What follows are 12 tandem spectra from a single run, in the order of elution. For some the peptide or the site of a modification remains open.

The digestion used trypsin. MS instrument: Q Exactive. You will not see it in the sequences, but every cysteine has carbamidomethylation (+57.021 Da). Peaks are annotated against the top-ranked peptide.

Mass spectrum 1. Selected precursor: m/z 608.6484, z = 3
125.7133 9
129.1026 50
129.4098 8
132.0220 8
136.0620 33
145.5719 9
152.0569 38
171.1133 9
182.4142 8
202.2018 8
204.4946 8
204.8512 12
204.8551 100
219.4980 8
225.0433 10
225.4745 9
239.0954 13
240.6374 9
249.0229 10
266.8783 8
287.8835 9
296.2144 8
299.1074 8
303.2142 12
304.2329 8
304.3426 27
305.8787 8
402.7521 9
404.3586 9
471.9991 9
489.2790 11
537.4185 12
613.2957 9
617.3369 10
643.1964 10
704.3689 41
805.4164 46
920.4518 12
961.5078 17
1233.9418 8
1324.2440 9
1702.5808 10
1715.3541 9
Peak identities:
- 303.21: y2+ +RK
- 489.28: y4+ +AD
- 617.34: y5+ +Q
- 704.37: y6+ +S
- 805.42: y7+ +T
- 961.51: y9+ +GV
- 920.45: b9+
- 129.10: y1-H2O+
Peptide candidates:
* KSQLSM[+15.9949]TAGVTSQADRK, 90%

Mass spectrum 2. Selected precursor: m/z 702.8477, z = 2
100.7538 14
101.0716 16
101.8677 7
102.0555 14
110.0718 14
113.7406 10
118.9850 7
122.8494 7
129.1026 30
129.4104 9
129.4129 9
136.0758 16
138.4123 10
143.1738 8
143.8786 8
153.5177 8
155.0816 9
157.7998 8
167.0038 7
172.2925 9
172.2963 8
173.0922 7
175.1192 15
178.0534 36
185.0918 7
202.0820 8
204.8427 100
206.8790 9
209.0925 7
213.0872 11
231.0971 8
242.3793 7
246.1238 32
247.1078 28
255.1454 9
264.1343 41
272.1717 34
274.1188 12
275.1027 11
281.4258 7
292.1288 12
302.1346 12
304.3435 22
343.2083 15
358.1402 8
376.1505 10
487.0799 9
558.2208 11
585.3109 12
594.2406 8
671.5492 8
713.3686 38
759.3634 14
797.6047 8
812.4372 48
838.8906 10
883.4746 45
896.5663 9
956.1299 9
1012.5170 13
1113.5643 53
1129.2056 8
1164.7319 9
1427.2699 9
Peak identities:
- 175.12: y1+ +R
- 272.17: y2+ +P
- 343.21: y3+ +A
- 585.31: y5+ +NQ
- 713.37: y6+ +Q
- 812.44: y7+ +V
- 883.47: y8+ +A
- 1012.52: y9+ +E
- 1113.56: y10+ +T
- 292.13: b2+ +QY
- 255.15: y2-NH3+
- 274.12: b2-H2O+
- 275.10: b2-NH3+
- 376.15: b3-NH3+
- 101.07: a1+
- 264.13: a2+
- 302.13: int(TEA)
- 102.06: imm(E)
- 136.08: imm(Y)
Peptide candidates:
* QYTEAVQNQAPR, 99%

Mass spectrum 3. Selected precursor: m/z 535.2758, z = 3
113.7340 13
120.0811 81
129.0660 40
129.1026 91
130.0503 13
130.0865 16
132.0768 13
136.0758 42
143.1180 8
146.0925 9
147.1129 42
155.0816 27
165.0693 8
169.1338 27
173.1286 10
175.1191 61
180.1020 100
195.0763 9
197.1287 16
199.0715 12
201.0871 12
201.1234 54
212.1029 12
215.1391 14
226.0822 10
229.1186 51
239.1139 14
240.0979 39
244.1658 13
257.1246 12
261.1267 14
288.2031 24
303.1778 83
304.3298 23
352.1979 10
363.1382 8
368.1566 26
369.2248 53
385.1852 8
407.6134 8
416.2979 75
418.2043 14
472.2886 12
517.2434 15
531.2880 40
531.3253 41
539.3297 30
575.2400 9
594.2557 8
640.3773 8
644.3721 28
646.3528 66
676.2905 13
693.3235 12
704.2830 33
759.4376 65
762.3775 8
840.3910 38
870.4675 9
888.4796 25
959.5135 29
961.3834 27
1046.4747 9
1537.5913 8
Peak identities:
- 147.11: y1+ +K
- 416.30: y3+ +LR
- 531.33: y4+ +D
- 646.35: y5+ +D
- 759.44: y6+ +I
- 888.48: y7+ +E
- 959.51: y8+ +A
- 261.13: b2+ +IM[+15.9949]
- 517.24: b4+ +QQ
- 129.10: y1-H2O+
- 130.09: y1-NH3+
- 870.47: y7-H2O+
- 197.13: b2-CH4SO+
- 385.19: int(QQQ)
Peptide candidates:
* IM[+15.9949]QQQAEIDDLRK, 99%

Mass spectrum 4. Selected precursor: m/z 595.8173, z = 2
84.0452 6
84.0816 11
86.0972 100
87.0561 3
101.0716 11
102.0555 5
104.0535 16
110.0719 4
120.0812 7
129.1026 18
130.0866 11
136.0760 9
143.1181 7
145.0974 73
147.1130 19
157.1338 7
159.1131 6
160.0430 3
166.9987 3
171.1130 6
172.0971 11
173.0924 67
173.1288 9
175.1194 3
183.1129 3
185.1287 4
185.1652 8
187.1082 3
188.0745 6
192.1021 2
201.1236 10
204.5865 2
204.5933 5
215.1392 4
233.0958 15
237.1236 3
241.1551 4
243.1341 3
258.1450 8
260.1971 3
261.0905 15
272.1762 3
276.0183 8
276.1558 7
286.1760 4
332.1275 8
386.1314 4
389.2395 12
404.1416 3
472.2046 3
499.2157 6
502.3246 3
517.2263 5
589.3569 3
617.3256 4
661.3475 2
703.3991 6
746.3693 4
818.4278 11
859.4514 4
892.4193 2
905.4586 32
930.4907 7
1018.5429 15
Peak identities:
- 147.11: y1+ +K
- 276.16: y2+ +E
- 389.24: y3+ +I
- 502.32: y4+ +I
- 589.36: y5+ +S
- 703.40: y6+ +N
- 818.43: y7+ +D
- 905.46: y8+ +S
- 1018.54: y9+ +L
- 173.09: b2+ +TA
- 286.18: b3+ +L
- 129.10: y1-H2O+
- 130.09: y1-NH3+
- 258.15: y2-H2O+
- 145.10: a2+
- 157.13: int(AL-CO)
- 173.13: int(LS-CO)
- 183.11: int(LS-H2O)
- 185.13: int(AL)
- 201.12: int(LS)
- 215.14: int(IE-CO)
- 243.13: int(IE)
- 404.14: int(SDNS)
- 84.05: imm(E-H2O)
- 84.08: imm(K-NH3)
- 86.10: imm(L/I)
- 87.06: imm(N)
- 102.06: imm(E)
Peptide candidates:
* TALSDNSIIEK, 99%
Likely co-fragmented peptide: MEALENDLQK [z=2] - b2+ 261.09, b3+ 332.13, y5+ 617.33, y6+ 746.37, y7+ 859.45, y8+ 930.49

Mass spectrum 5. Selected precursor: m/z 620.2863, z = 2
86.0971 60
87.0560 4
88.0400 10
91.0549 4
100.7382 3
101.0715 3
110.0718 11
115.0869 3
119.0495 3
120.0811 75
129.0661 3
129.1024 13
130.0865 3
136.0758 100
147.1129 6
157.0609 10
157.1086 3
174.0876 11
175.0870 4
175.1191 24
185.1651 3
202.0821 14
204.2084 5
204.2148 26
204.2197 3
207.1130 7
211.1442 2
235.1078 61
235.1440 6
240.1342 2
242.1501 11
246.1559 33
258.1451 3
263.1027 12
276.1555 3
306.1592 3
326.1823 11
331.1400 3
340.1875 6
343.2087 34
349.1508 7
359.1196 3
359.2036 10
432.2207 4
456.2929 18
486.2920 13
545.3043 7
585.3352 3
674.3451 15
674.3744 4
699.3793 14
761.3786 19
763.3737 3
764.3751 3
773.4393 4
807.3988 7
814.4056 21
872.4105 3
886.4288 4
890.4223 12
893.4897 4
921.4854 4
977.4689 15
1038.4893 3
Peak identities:
- 175.12: y1+ +R
- 246.16: y2+ +A
- 343.21: y3+ +P
- 456.29: y4+ +L
- 585.34: y5+ +E
- 699.38: y6+ +N
- 814.41: y7+ +D
- 977.47: y8+ +Y
- 263.10: b2+ +DF
- 157.11: y1-H2O+
- 326.18: y3-NH3+
- 88.04: a1+
- 235.11: a2+
- 211.14: int(LP)
- 340.19: int(ELP)
- 359.12: int(DNE)
- 86.10: imm(L/I)
- 87.06: imm(N)
- 120.08: imm(F)
- 136.08: imm(Y)
Peptide candidates:
* DFYDNELPAR, 99%
Likely co-fragmented peptide: NSFESELADAR [z=2] - b2+ 202.08, b3+ 349.15, y4+ 432.22, y5+ 545.30, y6+ 674.35, y7+ 761.38, y8+ 890.42

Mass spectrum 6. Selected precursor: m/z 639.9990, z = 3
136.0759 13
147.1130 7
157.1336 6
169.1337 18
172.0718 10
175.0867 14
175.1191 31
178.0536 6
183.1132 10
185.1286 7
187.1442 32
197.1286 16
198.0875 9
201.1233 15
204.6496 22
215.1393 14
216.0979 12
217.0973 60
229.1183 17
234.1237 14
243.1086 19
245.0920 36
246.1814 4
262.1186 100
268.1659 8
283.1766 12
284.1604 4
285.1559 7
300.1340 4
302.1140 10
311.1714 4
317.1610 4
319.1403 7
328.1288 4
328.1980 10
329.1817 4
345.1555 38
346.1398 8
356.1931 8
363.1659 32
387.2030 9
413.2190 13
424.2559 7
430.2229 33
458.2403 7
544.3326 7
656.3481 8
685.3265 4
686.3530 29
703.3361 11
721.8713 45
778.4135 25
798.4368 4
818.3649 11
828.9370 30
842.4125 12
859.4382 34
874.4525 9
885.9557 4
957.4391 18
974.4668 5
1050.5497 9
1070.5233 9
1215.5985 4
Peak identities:
- 175.12: y1+ +R
- 544.33: y4+ +VNR
- 859.44: y7+ +GEE
- 430.22: y7++
- 974.47: y8+ +D
- 686.35: y12++
- 721.87: y13++ +A
- 778.41: y14++ +L
- 828.94: y15++ +T
- 885.96: y16++ +N
- 262.12: b2+ +FN
- 363.17: b3+ +T
- 656.35: y5-NH3+
- 842.41: y7-NH3+
- 957.44: y8-NH3+
- 1070.52: y9-NH3+
- 245.09: b2-NH3+
- 345.16: b3-H2O+
- 346.14: b3-NH3+
- 458.24: b4-H2O+
- 234.12: a2+
- 157.13: int(LA-CO)
- 172.07: int(GN)
- 185.13: int(LA)
- 187.14: int(TL-CO)
- 197.13: int(TL-H2O)
- 198.09: int(NT-H2O)
- 201.12: int(LD-CO)
- 215.14: int(TL)
- 216.10: int(NT)
- 229.12: int(LD)
- 243.11: int(AGN)
- 285.16: int(GNL)
- 311.17: int(NTL-H2O)
- 329.18: int(NTL)
- 356.19: int(LAGN)
Peptide candidates:
* FNTLAGNLLDGEEVNRR, 99%

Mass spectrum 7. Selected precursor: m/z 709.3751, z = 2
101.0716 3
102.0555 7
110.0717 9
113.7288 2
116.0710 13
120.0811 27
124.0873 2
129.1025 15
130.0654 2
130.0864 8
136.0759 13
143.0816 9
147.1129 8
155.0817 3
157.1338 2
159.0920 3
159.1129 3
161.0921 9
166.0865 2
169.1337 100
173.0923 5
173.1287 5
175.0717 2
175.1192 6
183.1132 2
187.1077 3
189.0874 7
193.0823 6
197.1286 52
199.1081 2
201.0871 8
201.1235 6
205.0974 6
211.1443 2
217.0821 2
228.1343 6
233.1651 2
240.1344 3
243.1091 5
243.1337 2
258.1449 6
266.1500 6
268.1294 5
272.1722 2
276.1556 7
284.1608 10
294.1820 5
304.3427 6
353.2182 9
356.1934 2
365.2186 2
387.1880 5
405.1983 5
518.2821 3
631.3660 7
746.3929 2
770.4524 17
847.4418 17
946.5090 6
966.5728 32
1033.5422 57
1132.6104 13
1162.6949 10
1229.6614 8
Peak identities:
- 147.11: y1+ +K
- 276.16: y2+ +E
- 405.20: y3+ +E
- 518.28: y4+ +L
- 631.37: y5+ +L
- 746.39: y6+ +D
- 847.44: y7+ +T
- 946.51: y8+ +V
- 1033.54: y9+ +S
- 1132.61: y10+ +V
- 1229.66: y11+ +P
- 189.09: b2+ +ST
- 129.10: y1-H2O+
- 130.09: y1-NH3+
- 387.19: y3-H2O+
- 268.13: b3-H2O+
- 161.09: a2+
- 258.14: a3+
- 266.15: int(PVS-H2O)
- 284.16: int(PVS)
- 102.06: imm(E)
Peptide candidates:
* STPVSVTDLLEEK, 99%

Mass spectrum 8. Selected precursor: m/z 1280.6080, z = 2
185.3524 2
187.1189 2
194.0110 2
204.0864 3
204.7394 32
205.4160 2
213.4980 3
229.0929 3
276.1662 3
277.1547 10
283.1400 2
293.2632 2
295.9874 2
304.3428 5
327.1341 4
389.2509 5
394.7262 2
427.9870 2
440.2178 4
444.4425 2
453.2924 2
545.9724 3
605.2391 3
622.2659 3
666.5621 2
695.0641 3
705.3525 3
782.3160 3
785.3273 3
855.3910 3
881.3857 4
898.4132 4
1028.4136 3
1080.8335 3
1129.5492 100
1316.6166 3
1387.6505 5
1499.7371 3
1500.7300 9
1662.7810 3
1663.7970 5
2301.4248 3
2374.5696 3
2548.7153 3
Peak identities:
- 276.17: y2+ +TR
- 389.25: y3+ +I
- 705.35: y6+ +NSD
- 1129.55: y10+
- 1499.74: y14+
- 277.15: b2+ +IY
- 440.22: b3+ +Y
- 898.41: b7+
- 782.32: b6-NH3+
- 881.39: b7-NH3+
- 229.09: int(NN)
- 327.13: int(YY)
Peptide candidates:
* IYYMNNVYLAADPPTENSDITR, 90%

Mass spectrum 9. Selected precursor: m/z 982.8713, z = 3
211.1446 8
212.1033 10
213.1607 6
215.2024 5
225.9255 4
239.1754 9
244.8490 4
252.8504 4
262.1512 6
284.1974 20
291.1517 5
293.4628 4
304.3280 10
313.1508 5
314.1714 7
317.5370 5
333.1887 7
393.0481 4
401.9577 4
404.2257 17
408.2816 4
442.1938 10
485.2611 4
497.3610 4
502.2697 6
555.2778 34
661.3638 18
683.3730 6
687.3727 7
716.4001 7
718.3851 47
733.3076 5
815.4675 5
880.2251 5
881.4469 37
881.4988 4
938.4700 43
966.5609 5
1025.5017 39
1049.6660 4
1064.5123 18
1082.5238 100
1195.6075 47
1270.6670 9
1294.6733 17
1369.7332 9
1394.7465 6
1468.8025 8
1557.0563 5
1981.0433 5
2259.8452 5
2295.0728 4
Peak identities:
- 262.15: y2+ +SR
- 333.19: y3+ +A
- 404.23: y4+ +A
- 661.36: y7+ +GSI
- 718.39: y8+ +G
- 881.45: y9+ +Y
- 938.47: y10+ +G
- 1025.50: y11+ +S
- 1082.52: y12+ +G
- 1195.61: y13+ +I
- 1294.67: y14+ +V
- 1981.04: y20+
- 284.20: b3+ +LAV
- 966.56: b9+
- 1064.51: y12-H2O+
- 211.14: int(PL)
- 212.10: int(PN)
- 213.16: int(VI)
- 313.15: int(PNT)
- 314.17: int(DVV)
- 442.19: int(PNTE)
- 555.28: int(PNTEI)
- 683.37: int(PNTEIK)
- 687.37: int(PLYDVV)
Peptide candidates:
* LAVPNTEIKPLYDVVVIGSGYGGSIAASR, 90%

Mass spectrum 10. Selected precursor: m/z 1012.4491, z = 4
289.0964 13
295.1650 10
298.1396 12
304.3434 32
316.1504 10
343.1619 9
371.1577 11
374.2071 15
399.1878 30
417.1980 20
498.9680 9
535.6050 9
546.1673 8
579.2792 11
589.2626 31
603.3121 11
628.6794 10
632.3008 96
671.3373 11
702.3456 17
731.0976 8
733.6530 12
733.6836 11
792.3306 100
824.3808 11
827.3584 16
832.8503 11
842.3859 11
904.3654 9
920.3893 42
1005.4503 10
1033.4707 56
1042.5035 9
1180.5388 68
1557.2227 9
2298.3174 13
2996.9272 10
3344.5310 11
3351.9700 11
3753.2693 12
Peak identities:
- 632.30: y6+
- 792.33: y7+ +C
- 920.39: y8+ +Q
- 1033.47: y9+ +L
- 1180.54: y10+ +F
- 827.36: b8+
- 589.26: b6-H2O+
- 289.10: int(CQ)
- 343.16: int(VEN)
- 371.16: int(PSGE)
- 374.21: int(PYL)
- 603.31: int(PYLTQ)
Peptide candidates:
* ATYGDVGYVSTCTCCQPYLTQVENVFLQCPSGESR, 60%

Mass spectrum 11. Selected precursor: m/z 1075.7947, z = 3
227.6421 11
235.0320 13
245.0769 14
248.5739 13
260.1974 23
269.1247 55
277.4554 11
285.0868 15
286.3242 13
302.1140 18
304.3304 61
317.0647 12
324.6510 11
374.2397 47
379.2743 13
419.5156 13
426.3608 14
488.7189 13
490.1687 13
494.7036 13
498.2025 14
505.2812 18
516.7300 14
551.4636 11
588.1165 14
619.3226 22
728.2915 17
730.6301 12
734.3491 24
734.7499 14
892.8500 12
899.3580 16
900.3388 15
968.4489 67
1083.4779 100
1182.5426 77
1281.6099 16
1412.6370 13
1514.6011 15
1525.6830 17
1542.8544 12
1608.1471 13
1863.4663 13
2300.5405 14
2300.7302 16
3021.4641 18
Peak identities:
- 260.20: y2+ +LK
- 374.24: y3+ +N
- 505.28: y4+ +M
- 619.32: y5+ +N
- 734.35: y6+ +D
- 968.45: y8+ +SF
- 1083.48: y9+ +D
- 1182.54: y10+ +V
- 1281.61: y11+ +V
- 1525.68: y13+ +DE
- 269.12: b3+ +NGP
- 899.36: b9+
- 1514.60: b15+
- 245.08: int(DE)
- 302.11: int(WD)
- 498.20: int(PPGMD)
Peptide candidates:
* NGPPGMDTEGDIESNWDEVVDSFDNMNLK, 90%

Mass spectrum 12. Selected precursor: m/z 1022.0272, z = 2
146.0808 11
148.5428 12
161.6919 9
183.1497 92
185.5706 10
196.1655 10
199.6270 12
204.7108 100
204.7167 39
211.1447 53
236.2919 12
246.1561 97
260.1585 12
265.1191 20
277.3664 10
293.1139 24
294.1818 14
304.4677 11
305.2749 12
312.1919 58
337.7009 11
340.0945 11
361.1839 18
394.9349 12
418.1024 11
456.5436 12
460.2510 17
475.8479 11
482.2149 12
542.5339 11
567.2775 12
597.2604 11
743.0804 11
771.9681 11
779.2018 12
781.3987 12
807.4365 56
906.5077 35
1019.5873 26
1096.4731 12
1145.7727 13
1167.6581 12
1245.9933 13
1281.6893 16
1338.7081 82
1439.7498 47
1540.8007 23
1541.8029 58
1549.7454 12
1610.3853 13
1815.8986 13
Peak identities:
- 246.16: y2+ +AR
- 361.18: y3+ +D
- 460.25: y4+ +V
- 807.44: y7+ +SFL
- 906.51: y8+ +V
- 1019.59: y9+ +L
- 1281.69: y11+ +DF
- 1338.71: y12+ +G
- 1439.75: y13+ +T
- 1540.80: y14+ +T
- 293.11: b2+ +YE
- 265.12: a2+
- 294.18: int(PLT-H2O)
- 312.19: int(PLT)
Peptide candidates:
* YEPLTTGDFLVSFLVDAR, 99%